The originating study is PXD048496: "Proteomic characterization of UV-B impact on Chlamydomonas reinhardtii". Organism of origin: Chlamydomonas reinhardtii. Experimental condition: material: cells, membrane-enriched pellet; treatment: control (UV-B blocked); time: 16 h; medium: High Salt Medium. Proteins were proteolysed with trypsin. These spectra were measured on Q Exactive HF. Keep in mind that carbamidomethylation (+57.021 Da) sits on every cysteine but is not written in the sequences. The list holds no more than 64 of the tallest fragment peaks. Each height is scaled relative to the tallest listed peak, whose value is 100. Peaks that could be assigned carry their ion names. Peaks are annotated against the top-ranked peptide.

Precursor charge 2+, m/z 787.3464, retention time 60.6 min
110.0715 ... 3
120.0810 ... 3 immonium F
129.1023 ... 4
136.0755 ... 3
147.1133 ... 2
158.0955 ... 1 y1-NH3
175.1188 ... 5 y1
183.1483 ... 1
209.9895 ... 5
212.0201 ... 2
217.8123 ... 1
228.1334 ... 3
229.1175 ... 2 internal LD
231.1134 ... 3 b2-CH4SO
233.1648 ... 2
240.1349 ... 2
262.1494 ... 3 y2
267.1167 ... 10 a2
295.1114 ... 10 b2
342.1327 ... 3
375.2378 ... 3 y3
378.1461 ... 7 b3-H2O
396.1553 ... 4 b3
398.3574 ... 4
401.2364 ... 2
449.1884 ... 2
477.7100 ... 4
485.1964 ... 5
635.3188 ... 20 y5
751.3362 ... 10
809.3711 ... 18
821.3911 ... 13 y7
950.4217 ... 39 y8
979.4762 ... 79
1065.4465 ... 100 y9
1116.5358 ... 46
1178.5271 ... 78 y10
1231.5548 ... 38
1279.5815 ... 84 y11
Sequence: M[+15.9949]FTLDEADEMLSR
Est. probability: 99%
Other possibilities: none close
Modified residues: oxidation on M1 | Calculated monoisotopic mass: 1572.6800 Da | Intensity explained: 62% | Bonds covered: 9 of 12 | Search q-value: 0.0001 | Source protein: RNA helicase (CHLRE_06g298650v5, A0A2K3DQS2) | Position in protein: 236-248 | Neutral mass: 1572.678 Da | Order not shown by the fragments: M1-F2, A7-D8, E9-M10